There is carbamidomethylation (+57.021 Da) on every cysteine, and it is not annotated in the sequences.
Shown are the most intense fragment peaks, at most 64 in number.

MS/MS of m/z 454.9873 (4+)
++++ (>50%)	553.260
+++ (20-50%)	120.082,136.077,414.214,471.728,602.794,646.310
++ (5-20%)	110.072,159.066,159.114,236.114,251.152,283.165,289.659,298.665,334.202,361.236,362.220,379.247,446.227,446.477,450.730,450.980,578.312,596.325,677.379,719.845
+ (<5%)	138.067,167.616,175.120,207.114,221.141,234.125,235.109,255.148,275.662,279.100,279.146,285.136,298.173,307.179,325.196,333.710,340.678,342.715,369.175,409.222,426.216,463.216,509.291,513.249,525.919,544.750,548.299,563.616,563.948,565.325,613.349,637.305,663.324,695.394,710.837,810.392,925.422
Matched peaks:
175.120	y1
409.222	y3
565.325	y4
283.165	y4++
340.678	y5++
414.214	y6++
471.728	y7++
553.260	y8++
369.175	y8+++
602.794	y9++
646.310	y10++
719.845	y11++
525.919	y12+++
563.616	y13+++
379.247	b3
613.349	b5
307.179	b5++
548.299	y4-NH3
663.324	y5-NH3
810.392	y6-NH3
925.422	y7-NH3
463.216	y7-NH3++
544.750	y8-NH3++
637.305	y10-H2O++
710.837	y11-H2O++
361.236	b3-H2O
362.220	b3-NH3
509.291	b4-NH3
255.148	b4-NH3++
596.325	b5-NH3
298.173	b5-H2O++
298.665	b5-NH3++
695.394	b6-NH3
450.730	parent-NH3++++
207.114	int(FS-CO)
235.109	int(FS)
251.152	int(LH)
279.100	int(YD)
285.136	int(HF)
110.072	imm(H)
120.082	imm(F)
136.077	imm(Y)
450.980	parent-NH3++++ isotope
563.948	y13+++ isotope
Peptide call: KLHFSVYDFDRFSR (confidence 99%)
Modified residues: none
Calculated mass: 1815.9057 Da
Precursor mass error: +7.9 ppm
Share of listed intensity explained: 84%
Observed mass: 1815.920 Da

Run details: Species of origin: Homo sapiens. The proteins had been digested by trypsin. Peptide fragmentation: HCD.